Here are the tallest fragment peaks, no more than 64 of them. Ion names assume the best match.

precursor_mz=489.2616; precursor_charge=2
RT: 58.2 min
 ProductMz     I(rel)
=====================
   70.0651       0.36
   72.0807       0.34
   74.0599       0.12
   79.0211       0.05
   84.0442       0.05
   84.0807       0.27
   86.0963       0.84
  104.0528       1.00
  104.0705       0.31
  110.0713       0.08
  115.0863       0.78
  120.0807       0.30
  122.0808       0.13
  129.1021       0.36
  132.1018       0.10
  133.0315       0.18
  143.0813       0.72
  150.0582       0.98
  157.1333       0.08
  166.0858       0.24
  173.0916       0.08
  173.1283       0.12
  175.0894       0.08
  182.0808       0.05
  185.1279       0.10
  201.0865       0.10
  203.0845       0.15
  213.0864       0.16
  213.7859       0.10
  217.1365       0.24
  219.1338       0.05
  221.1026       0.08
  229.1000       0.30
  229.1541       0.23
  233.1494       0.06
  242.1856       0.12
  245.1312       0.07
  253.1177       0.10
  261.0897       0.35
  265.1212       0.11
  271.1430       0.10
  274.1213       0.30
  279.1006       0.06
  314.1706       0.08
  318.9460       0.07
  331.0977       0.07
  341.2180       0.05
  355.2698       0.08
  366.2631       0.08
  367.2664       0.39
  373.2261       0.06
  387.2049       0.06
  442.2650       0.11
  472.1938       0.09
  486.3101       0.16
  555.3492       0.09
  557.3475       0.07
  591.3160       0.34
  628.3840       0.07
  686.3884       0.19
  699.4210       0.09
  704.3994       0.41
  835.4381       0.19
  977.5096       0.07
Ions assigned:
immonium E-H2O: 84.04
immonium K-NH3: 84.08
immonium L/I: 86.10
immonium M: 104.05
a2: 115.09
b2: 143.08
y1: 150.06
internal-IA-CO: 157.13
internal-AE-CO: 173.09
internal-AM-CO: 175.09
internal-IA: 185.13
internal-AE: 201.09
internal-AM: 203.08
internal-ML-CO: 217.14
internal-LK: 242.19
internal-ML: 245.13
y2-H2O: 261.09
b3: 274.12
y2: 279.10
internal-IAE: 314.17
internal-LKI: 355.27
internal-MLK: 373.23
b4: 387.20
internal-KIAE: 442.27
internal-MLKI: 486.31
y5: 591.32
b6: 628.38
y6-H2O: 686.39
b7: 699.42
y6: 704.40
y7: 835.44
p: 977.51
First choice: AAMLKIAEM
Estimated confidence: firm, 99%
Competing matches: nothing close
Mass error: +0.1 ppm
Explained intensity: 63%
Backbone bonds with an ion: 6 of 8
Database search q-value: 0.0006
Protein: Bystin (BYSL, Q13895)
Observed mass: 976.509 Da

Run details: The study's record names Homo sapiens and Human immunodeficiency virus 1. The study examines how HLA-C*12:02-restricted CD8+ T cells select an HIV-1 Pol escape mutant (PolV472A) and how KIR2DL2+ NK cells recognise cells infected with it. HLA class I immunopeptidomes were profiled from CD4.221-C*12:02 cells infected with wild-type NL4-3 or the PolV472A mutant virus, each sample split into odd and even HPLC fraction pools. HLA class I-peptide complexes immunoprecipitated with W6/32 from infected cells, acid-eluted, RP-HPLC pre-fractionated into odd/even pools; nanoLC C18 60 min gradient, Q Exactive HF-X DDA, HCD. The sample: strain: CD4.221-C*12:02; material: B lymphoblastoid cells; treatment: HIV-1 NL4-3 infection; genotype: virus wild type; time: 3 days post infection; extract: HLA class I peptides (W6/32 immunoprecipitation); fraction: odd fraction pool. The peptides under study were measured in the absence of a protease digestion step.